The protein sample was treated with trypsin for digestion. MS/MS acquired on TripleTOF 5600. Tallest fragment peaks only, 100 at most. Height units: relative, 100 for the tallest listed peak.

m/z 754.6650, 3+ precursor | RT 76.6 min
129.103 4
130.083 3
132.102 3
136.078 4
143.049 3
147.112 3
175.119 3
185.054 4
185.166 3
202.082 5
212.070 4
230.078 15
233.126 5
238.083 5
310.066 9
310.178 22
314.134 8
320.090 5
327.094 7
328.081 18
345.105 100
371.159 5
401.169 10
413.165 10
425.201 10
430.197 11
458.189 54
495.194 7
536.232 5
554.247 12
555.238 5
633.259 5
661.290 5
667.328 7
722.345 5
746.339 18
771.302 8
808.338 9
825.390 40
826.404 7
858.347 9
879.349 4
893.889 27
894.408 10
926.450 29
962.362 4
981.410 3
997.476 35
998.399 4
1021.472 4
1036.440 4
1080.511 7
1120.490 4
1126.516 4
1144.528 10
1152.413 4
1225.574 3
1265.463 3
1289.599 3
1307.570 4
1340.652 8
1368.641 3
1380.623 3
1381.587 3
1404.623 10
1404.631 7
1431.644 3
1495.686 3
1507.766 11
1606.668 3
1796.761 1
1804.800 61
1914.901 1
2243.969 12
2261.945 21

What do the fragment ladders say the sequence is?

The uncharged mass of the precursor at m/z 754.6650 (3+) is 2260.973 Da.

y series, C-terminal end first, starting from the mass of water plus a proton (19.018):
y1 147.112: +128.094 = K
y2 310.178: +163.066 = Y
y3 425.201: +115.023 = D
y4 554.247: +129.046 = E
y5 667.328: +113.081 = L/I
y7 825.390: +158.062 = maybe A + S, or G + T; order not shown
y8 926.450: +101.060 = T
y9 997.476: +71.026 = A
y10 1144.528: +147.052 = M(+15.99)
y12 1404.631: +260.103 = maybe E + M, or L/I + M(+15.99), or P + Y; order not shown
y ion 1804.800: +400.169 = a stretch that the mass alone does not identify
How far from the last y ion to MH+? 457.18 = a stretch that the mass alone does not identify

b ladder, starting at 1.007 for a proton, read from the N-terminus:
b2 230.078: +229.071 = maybe D + N; order not shown
b3 345.105: +115.027 = D
b4 458.189: +113.084 = L/I
b5 555.238: +97.049 = P
b7 771.302: +216.064 = maybe D + T, or E + S; order not shown
b8 858.347: +87.045 = S

Together the steps give (229.071 Da)DLP(216.064 Da)S(260.103 Da)M[+15.9949]AT(158.062 Da)LEDYK, with each open stretch written as its mass. Mass does not tell L from I, so L stands for either.

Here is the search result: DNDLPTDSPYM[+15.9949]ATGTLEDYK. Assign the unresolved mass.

DN accounts for the 229.071 gap (calc. 229.070).
TD accounts for the 216.064 gap (calc. 216.075).
PY accounts for the 260.103 gap (calc. 260.116).
GT accounts for the 158.062 gap (calc. 158.069).
Whole peptide: calculated 2260.968 Da, measured 2260.973.

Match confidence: almost certain
Marked peaks:
129.103 y1-H2O
136.078 Y immonium
147.112 y1
202.082 a2
212.070 b2-H2O
230.078 b2
310.178 y2
314.134 internal PTD
327.094 b3-H2O
328.081 b3-NH3
345.105 b3
425.201 y3
458.189 b4
536.232 y4-H2O
554.247 y4
555.238 b5
667.328 y5
746.339 y13(2+)
771.302 b7
825.390 y7
858.347 b8
893.889 y16-H2O(2+)
926.450 y8
997.476 y9
1126.516 y10-H2O
1144.528 y10
1307.570 y11
1404.631 y12
1606.668 y14
1804.800 y16